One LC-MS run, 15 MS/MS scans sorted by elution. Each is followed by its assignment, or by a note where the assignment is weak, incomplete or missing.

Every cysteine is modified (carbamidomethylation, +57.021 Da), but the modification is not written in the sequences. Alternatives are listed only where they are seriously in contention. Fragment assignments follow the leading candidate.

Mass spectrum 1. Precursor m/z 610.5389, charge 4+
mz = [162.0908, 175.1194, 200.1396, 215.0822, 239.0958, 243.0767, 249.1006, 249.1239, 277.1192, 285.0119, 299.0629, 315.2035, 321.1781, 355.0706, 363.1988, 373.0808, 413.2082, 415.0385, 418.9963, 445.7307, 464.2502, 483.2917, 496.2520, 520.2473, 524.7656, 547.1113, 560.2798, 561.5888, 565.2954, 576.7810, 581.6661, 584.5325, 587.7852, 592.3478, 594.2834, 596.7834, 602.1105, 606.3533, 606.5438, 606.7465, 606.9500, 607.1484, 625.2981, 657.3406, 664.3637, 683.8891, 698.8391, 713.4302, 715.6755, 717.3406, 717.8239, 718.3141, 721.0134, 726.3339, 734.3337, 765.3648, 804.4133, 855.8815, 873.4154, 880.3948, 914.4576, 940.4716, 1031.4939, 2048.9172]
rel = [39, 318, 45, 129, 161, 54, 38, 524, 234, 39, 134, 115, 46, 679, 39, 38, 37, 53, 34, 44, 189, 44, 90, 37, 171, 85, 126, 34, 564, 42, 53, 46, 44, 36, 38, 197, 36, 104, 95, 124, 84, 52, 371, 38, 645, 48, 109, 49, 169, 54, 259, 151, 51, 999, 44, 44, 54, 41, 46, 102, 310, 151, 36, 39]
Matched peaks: y1 +R at 175.1194, y3 +ST at 363.1988, y4 +T at 464.2502, y5 +T at 565.2954, y6 +V at 664.3637, y8 +SY at 914.4576, y21^3 at 715.6755
Ranked matches:
  M[Oxidation]FGGSGTSSRPSSNRSYVTTSTR 0.90

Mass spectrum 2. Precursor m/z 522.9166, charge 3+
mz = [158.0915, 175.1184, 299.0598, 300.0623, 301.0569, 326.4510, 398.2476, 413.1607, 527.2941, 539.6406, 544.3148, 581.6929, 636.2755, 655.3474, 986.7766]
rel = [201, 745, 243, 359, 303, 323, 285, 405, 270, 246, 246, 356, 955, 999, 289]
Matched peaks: y1 +R at 175.1184, y5 at 636.2755, b3 +RLQ at 398.2476, b4 +E at 527.2941, b5 +Q at 655.3474, y1-NH3 at 158.0915
Ranked matches:
  RLQEQFEAETCR 0.90

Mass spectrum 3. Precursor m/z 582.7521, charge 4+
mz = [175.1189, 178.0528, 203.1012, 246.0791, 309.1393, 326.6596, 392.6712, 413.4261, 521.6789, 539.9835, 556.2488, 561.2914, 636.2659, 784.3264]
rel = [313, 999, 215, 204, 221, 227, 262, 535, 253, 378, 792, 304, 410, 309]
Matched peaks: y1 +R at 175.1189, y8 at 784.3264, y8^2 at 392.6712, y13^2 at 556.2488, y14^2 +C at 636.2659
Ranked matches:
  GREPASCEGLCGGGGVGAHGDGDR 0.60

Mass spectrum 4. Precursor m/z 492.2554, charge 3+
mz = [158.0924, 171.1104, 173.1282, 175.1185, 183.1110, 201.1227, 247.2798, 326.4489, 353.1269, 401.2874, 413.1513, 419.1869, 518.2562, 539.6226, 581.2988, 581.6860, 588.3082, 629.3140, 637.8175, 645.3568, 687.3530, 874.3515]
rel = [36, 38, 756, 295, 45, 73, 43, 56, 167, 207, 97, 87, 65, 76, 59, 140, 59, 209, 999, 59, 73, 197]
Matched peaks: y1 +R at 175.1185, y3 +LL at 401.2874, y5 +ED at 645.3568, y10^2 at 637.8175, y11^2 +V at 687.3530, b2 +TV at 201.1227, y1-NH3 at 158.0924, b2-H2O at 183.1110, a2 at 173.1282
Ranked matches:
  TVSRQEEEDLLR 0.90

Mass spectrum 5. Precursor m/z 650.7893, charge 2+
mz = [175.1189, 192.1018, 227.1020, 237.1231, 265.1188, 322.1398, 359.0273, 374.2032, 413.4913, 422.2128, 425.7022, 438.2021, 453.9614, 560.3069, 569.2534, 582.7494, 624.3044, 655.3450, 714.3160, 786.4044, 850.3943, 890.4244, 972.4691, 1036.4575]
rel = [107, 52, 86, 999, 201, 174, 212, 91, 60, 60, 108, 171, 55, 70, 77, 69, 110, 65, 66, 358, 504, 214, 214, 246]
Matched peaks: y4 at 438.2021, y6 +SV at 624.3044, y8 +PE at 850.3943, y8^2 at 425.7022, y10 +GE at 1036.4575, b2 +TY at 265.1188, b3 +G at 322.1398, y4-CH4SO at 374.2032, y6-CH4SO at 560.3069, y8-CH4SO at 786.4044, y10-CH4SO at 972.4691, a2 at 237.1231, internal EP at 227.1020
Ranked matches:
  TYGEPESVGM[Oxidation]SK 0.90

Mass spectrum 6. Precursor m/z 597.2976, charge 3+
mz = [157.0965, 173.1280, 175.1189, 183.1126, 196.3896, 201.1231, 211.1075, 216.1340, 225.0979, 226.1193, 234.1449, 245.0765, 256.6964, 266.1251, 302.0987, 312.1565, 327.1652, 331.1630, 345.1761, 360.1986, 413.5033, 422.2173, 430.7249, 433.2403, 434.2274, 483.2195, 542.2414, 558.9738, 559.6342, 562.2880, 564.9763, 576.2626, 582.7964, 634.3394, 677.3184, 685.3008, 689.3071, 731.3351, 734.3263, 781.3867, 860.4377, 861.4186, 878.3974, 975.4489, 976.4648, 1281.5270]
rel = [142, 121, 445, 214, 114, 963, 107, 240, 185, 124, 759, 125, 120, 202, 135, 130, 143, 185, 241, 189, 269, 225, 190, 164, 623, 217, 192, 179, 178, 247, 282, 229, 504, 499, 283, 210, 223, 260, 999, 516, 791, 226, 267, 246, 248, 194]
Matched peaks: y2 +SK at 234.1449, y4 +AE at 434.2274, y6 +TV at 634.3394, y8 +PE at 860.4377, y8^2 at 430.7249, y9 +D at 975.4489, y15^2 at 781.3867, y2-H2O at 216.1340, y3-H2O at 345.1761, b2-H2O at 211.1075, b3-H2O at 312.1565, b5-H2O at 483.2195, a2 at 201.1231, internal GV at 157.0965, internal SKD at 331.1630
Ranked matches:
  EVTNGVSKDPETVAESK 0.90

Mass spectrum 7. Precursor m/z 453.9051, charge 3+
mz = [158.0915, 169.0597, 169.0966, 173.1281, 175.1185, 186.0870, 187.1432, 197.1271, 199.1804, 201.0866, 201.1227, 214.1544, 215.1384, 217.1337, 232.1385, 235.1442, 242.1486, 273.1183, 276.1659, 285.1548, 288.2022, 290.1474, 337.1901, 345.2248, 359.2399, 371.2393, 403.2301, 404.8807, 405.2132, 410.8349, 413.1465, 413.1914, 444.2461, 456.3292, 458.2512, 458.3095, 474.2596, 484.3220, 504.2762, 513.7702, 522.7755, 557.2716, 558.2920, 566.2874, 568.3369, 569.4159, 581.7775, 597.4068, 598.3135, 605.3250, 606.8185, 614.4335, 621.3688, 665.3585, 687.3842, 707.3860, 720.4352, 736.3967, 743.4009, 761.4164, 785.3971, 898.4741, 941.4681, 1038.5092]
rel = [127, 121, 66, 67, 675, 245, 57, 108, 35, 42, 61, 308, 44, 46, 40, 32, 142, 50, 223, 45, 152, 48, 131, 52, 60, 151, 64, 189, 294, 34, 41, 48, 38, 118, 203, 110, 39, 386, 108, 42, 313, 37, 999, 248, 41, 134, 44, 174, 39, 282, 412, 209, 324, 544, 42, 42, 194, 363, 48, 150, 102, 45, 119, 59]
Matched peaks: y1 +R at 175.1185, y2 +D at 290.1474, y3 +I at 403.2301, y5^2 +NR at 337.1901, y7^2 +LE at 458.2512, y8^2 +E at 522.7755, y10^2 +PA at 606.8185, y10^3 at 404.8807, b5 at 558.2920, y1-NH3 at 158.0915, y2-NH3 at 273.1183, y6-NH3 at 785.3971, y7-NH3 at 898.4741, y8-H2O^2 at 513.7702, a2 at 217.1337
Ranked matches:
  FPAELENRIDR 0.99

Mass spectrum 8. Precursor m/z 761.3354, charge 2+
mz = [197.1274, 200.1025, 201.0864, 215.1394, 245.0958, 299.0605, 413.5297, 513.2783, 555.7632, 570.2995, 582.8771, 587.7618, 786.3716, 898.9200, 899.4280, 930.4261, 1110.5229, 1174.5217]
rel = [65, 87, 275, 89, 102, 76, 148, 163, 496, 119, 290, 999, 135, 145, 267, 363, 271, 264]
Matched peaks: y5 at 513.2783, y6 +G at 570.2995, y8 +ES at 786.3716, y10 +GS at 930.4261, y12 +PM[Oxidation] at 1174.5217, y12^2 at 587.7618, b2 +EA at 201.0864, y12-CH4SO at 1110.5229, y12-CH4SO^2 at 555.7632, internal PM[Oxidation] at 245.0958
Ranked matches:
  EAFPM[Oxidation]GSESGPPSGR 0.90

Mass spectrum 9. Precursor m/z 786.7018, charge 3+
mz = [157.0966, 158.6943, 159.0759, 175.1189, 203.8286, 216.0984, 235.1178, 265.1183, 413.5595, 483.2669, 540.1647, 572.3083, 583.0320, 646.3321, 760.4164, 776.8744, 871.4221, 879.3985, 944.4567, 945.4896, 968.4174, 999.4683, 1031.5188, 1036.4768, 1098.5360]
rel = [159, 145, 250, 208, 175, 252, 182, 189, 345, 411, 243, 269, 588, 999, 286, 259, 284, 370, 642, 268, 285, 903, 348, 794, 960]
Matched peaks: y1 +R at 175.1189, y5 at 483.2669, y6 +Y at 646.3321, y10 at 1031.5188, y18^2 at 944.4567, y20^2 +PS at 1036.4768, b2 +SA at 159.0759
Ranked matches:
  SAQPSPHYM[Oxidation]AGPSSGQIYGPGPR 0.90

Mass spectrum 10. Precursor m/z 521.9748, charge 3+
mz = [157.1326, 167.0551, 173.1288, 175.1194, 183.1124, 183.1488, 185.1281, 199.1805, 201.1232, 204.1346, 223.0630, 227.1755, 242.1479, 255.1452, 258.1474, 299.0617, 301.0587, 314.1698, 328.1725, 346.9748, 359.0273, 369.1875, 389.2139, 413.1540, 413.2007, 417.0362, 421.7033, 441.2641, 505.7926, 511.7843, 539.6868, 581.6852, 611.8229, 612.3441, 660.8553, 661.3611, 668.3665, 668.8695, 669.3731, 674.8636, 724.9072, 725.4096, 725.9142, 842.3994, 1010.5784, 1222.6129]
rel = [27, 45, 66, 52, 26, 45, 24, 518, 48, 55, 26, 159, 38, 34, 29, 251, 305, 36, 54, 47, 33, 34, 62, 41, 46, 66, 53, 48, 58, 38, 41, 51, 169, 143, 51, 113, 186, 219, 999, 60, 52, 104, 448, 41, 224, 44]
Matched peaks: y1 +R at 175.1194, y9 at 1010.5784, y9^2 at 505.7926, y11^2 +GR at 612.3441, y12^2 +N at 669.3731, y13^2 +L at 725.9142, b2 +IL at 227.1755, y2-NH3 at 255.1452, y3-NH3 at 369.1875, y12-NH3^2 at 660.8553, a2 at 199.1805, internal NGR at 328.1725
Ranked matches:
  ILNGRPPLGFLNPR 0.90

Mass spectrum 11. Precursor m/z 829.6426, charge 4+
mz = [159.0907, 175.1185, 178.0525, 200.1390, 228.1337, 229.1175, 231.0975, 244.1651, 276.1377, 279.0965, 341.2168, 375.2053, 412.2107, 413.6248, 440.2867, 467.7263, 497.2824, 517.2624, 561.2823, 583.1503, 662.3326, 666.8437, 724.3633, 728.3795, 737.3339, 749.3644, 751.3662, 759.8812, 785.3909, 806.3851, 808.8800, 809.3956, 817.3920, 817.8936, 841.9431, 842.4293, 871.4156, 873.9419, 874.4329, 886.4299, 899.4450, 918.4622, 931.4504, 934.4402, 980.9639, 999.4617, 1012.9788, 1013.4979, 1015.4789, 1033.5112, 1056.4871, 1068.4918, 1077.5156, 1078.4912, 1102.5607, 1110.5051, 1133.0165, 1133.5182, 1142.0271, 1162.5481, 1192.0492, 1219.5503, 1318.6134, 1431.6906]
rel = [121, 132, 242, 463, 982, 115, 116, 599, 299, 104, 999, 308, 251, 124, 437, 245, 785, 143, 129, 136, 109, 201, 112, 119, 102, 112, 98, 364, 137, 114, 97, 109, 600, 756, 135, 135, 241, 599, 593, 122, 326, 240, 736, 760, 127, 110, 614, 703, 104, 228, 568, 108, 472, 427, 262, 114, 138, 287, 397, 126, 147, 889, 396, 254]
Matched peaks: y2 +PK at 244.1651, y11^2 at 666.8437, y12^2 +D at 724.3633, y13^2 +A at 759.8812, y14^2 +D at 817.3920, y15^2 +L at 873.9419, y16^2 +D at 931.4504, y17^2 +Y at 1012.9788, y18^2 +E at 1077.5156, y19^2 +E at 1142.0271, b2 +M[Oxidation]K at 276.1377, b3 +V at 375.2053, b4 +W at 561.2823, b5 +T at 662.3326, b6 +S at 749.3644, b7 +G at 806.3851, b8 +Q at 934.4402, b8^2 at 467.7263, b9 +V at 1033.5112, b9^2 at 517.2624, b10 +E at 1162.5481, y13-NH3^2 at 751.3662, y14-CH4SO^2 at 785.3909, y14-NH3^2 at 808.8800, y15-CH4SO^2 at 841.9431, y16-CH4SO^2 at 899.4450, y18-H2O^2 at 1068.4918, y19-H2O^2 at 1133.0165, y19-NH3^2 at 1133.5182, y23-H2O^2 at 1318.6134, b4-CH4SO at 497.2824, internal QV-CO at 200.1390, internal QV at 228.1337, internal VE at 229.1175, internal YD at 279.0965, immonium W at 159.0907, y14^2+i at 817.8936
Ranked matches:
  M[Oxidation]KVWTSGQVEEYDLDADDINSRVEM[Oxidation]KPK 0.99

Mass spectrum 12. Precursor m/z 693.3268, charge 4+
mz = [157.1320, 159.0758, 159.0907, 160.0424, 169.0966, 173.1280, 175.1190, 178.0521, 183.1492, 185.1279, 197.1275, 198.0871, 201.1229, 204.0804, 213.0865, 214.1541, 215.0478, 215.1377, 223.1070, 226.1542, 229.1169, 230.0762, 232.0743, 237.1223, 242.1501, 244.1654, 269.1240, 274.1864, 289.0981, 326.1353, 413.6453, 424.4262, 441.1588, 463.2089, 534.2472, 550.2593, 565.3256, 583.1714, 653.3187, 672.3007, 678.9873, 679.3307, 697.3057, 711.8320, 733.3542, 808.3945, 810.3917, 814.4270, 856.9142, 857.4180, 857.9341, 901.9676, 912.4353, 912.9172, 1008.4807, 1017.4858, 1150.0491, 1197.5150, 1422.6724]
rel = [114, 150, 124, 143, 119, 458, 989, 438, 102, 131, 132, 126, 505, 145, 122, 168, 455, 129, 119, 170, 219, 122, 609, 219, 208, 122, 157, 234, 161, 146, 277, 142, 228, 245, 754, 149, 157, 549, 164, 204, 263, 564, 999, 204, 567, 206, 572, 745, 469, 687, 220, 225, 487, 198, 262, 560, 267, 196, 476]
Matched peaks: y1 +R at 175.1190, y3 +CQ at 463.2089, y4 +A at 534.2472, y5 +Y at 697.3057, y6 +L at 810.3917, y9 +EEE at 1197.5150, y11 +PK at 1422.6724, y11^2 at 711.8320, y14^2 +HTY at 912.4353, y16^2 +PL at 1017.4858, b2 +AC at 232.0743, y16-H2O^2 at 1008.4807, a2 at 204.0804
Ranked matches:
  ACQLTYPLHTYPKEEELYACQR 0.90

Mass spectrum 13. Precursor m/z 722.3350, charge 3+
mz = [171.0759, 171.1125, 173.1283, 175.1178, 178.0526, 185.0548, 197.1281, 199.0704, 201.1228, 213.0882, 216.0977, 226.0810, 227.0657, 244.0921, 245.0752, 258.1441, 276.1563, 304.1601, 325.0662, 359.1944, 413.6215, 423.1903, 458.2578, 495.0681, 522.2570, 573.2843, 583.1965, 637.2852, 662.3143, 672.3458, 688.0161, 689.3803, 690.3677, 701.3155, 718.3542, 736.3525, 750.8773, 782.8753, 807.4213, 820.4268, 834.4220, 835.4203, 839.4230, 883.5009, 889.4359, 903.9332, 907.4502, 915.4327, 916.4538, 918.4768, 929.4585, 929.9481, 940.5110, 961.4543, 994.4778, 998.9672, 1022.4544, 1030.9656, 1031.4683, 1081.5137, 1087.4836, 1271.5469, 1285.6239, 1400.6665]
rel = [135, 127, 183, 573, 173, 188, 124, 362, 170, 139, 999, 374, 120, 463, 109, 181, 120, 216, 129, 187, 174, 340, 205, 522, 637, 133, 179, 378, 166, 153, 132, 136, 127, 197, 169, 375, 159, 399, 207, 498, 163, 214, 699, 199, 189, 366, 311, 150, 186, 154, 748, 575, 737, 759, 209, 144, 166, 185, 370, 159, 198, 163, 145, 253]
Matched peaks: y2 +EK at 276.1563, y3 +M[Oxidation] at 423.1903, y4 +V at 522.2570, y5 +D at 637.2852, y6 +V at 736.3525, y7 +V at 835.4203, y12^2 at 718.3542, y13^2 +E at 782.8753, y14^2 +L at 839.4230, y15^2 +E at 903.9332, y16^2 +D at 961.4543, b2 +NE at 244.0921, y2-H2O at 258.1441, y3-CH4SO at 359.1944, y4-CH4SO at 458.2578, y5-CH4SO at 573.2843, y13-CH4SO^2 at 750.8773, y14-CH4SO^2 at 807.4213, y16-CH4SO^2 at 929.4585, b2-H2O at 226.0810, b2-NH3 at 227.0657, a2 at 216.0977
Ranked matches:
  NEDELELRESDVVDVM[Oxidation]EK 0.99

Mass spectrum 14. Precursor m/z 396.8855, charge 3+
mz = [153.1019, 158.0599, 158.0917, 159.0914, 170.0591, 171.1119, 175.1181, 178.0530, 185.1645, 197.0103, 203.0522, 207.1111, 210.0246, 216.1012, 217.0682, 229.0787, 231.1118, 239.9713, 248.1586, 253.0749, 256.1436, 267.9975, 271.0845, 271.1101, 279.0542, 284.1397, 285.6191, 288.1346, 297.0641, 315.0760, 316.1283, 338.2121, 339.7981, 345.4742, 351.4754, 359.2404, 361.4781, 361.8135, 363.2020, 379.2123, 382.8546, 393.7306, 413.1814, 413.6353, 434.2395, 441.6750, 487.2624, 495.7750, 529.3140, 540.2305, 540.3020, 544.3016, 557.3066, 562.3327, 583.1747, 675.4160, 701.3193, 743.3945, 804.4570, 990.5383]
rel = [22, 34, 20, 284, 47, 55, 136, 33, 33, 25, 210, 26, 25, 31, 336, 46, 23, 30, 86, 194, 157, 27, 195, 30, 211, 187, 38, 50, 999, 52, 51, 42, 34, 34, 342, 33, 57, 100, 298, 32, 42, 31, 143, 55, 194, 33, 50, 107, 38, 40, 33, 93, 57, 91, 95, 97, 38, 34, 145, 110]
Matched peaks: y2 +TK at 248.1586, y3 +W at 434.2395, y4 +K at 562.3327, y5 +L at 675.4160, y5^2 at 338.2121, y6 +E at 804.4570, y7 +W at 990.5383, y7^2 at 495.7750, y8^2 +P at 544.3016, y8^3 at 363.2020, y6-H2O^2 at 393.7306, y7-NH3^2 at 487.2624, a2 at 171.1119, internal PWE at 413.1814, internal LKWT at 529.3140, internal WELK at 557.3066, immonium W at 159.0914
Ranked matches:
  TPWELKWTK 0.99

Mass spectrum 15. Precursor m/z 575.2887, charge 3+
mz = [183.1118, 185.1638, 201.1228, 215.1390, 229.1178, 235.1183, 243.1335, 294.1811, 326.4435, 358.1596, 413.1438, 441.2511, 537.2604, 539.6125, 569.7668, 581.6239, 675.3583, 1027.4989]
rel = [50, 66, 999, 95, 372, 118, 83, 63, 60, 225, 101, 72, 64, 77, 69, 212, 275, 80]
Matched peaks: y2 +FK at 294.1811, y3 +F at 441.2511, y5 +PH at 675.3583, b2 +DL at 229.1178, b3 +E at 358.1596, a2 at 201.1228, internal LE-CO at 215.1390, internal PH at 235.1183, internal LE at 243.1335
Ranked matches:
  DLELVQGFM[Oxidation]PHFFK 0.90

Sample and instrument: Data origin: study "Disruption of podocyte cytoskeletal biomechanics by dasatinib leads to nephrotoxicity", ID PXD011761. Sample origin: Mus musculus. The sample: strain: conditionally immortalized mouse podocyte line; material: differentiated podocytes (cultured cells); treatment: dasatinib; dose: 2 µM; time: 1 h treatment; extract: phosphotyrosine immunoprecipitation, in-gel trypsin digest. Enzymatic digestion was performed using trypsin. What were the spectra measured on? Q Exactive.